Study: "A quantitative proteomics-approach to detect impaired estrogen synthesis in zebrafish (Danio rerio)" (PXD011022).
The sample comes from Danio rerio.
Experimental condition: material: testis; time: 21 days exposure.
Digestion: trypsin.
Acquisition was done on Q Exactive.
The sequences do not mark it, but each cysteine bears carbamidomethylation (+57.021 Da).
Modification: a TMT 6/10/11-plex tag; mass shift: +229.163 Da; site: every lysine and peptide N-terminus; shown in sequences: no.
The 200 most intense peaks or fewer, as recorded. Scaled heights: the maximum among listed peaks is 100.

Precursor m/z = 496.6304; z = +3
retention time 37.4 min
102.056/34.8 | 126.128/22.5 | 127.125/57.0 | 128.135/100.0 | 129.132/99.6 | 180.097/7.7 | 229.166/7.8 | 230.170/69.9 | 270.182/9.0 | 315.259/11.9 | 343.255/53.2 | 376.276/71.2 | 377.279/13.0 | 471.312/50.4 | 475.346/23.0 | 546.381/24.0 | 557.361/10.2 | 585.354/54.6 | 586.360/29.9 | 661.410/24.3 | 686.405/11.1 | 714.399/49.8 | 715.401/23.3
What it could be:
1) LQNEIDAVK: secure
Share of listed intensity explained: 97%; Backbone bonds with an ion: 8 of 8; Source protein: Keratin 4 (krt4, F1QK60); Residues: 340-348; Protein's organism: Danio rerio; Order taken from the database: none
Annotated peaks:
128.135  reporter
129.132  reporter
376.276  y1+
230.170  whole tag
127.125  reporter
585.354  b3+
343.255  b1+
471.312  b2+
714.399  b4+
102.056  E immonium
586.360  b3+ 13C
661.410  y4+
546.381  y3+
715.401  b4+ 13C
475.346  y2+
126.128  reporter
377.279  y1+ 13C
315.259  a1+
686.405  a4+
557.361  a3+